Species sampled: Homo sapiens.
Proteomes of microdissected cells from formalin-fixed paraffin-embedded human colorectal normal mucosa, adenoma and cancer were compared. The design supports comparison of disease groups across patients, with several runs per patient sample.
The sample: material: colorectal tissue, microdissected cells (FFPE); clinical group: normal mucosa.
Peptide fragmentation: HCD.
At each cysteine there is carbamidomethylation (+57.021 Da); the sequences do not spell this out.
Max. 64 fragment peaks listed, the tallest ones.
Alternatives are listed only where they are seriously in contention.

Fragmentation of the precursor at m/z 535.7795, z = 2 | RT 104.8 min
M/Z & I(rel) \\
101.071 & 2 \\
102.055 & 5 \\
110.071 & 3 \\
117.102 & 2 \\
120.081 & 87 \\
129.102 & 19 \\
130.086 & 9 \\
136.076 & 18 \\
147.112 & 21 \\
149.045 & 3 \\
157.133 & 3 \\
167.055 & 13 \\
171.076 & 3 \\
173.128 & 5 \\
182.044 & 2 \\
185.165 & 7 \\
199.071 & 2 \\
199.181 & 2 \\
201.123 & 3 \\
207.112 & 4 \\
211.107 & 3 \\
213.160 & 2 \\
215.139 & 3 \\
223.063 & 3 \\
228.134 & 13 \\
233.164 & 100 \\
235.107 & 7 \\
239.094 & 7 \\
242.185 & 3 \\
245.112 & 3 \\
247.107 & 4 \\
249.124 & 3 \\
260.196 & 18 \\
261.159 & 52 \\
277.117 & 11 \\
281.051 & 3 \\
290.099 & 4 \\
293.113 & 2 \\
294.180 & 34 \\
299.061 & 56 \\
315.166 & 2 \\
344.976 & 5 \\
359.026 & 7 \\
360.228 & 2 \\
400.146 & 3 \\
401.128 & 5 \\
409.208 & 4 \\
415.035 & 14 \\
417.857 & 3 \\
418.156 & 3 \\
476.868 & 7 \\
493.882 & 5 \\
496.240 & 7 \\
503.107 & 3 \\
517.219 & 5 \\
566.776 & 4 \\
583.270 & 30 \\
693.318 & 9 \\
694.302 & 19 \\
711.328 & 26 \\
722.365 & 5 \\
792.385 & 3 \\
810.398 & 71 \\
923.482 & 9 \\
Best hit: FLVQSSDFK [99%]
Modifications: none | Elemental formula: C50H75N11O15 | Matched intensity: 67%
Fragment annotation:
| m/z | ion |
|---|---|
| 101.071 | Imm-Q |
| 120.081 | Imm-F |
| 129.102 | y1-H2O |
| 130.086 | y1-NH3 |
| 147.112 | y1 |
| 185.165 | int(LV-CO) |
| 213.160 | int(LV) |
| 228.134 | int(VQ) |
| 233.164 | a2 |
| 261.159 | b2 |
| 290.099 | int(SSD) |
| 294.180 | y2 |
| 315.166 | int(VQS) |
| 360.228 | b3 |
| 409.208 | y3 |
| 418.156 | int(QSSD) |
| 496.240 | y4 |
| 583.270 | y5 |
| 693.318 | y6-H2O |
| 694.302 | y6-NH3 |
| 711.328 | y6 |
| 792.385 | y7-H2O |
| 810.398 | y7 |
| 923.482 | y8 |